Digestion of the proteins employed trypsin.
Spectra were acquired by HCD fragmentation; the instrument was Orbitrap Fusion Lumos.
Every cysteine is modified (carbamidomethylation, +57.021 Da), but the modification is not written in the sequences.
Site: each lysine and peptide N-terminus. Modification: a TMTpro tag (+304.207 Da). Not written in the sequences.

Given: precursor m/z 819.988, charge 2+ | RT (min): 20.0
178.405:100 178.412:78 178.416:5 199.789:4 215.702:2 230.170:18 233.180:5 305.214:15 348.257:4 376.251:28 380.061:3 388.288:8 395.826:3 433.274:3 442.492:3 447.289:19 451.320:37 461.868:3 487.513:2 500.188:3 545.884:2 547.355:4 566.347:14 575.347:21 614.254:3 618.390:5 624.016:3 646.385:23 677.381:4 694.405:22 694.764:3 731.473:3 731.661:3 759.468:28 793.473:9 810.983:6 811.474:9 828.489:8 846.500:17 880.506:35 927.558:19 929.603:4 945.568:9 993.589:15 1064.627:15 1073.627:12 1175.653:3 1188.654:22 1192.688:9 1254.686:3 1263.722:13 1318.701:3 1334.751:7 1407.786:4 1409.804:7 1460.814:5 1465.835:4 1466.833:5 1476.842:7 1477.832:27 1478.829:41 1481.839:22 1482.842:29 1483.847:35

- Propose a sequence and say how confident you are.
  AAQALSVQDK (prob. 99%)

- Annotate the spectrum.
  451.320: y1; 880.506: y5; 759.468: b5; 376.251: b1; 646.385: b4; 694.405: y3; 1188.654: b9; 575.347: b3; 927.558: b7-H2O; 447.289: b2; 846.500: b6; 993.589: y6; 1064.627: y7; 305.214: intact tag; 566.347: y2; 1263.722: y9; 1073.627: b8; 793.473: y4; 1192.688: y8; 811.474: parent-NH3 2+; 945.568: b7; 828.489: b6-H2O; 810.983: parent-H2O 2+; 618.390: a4; 547.355: a3; 348.257: a1; 677.381: y3-NH3; 1175.653: y8-NH3; 731.473: a5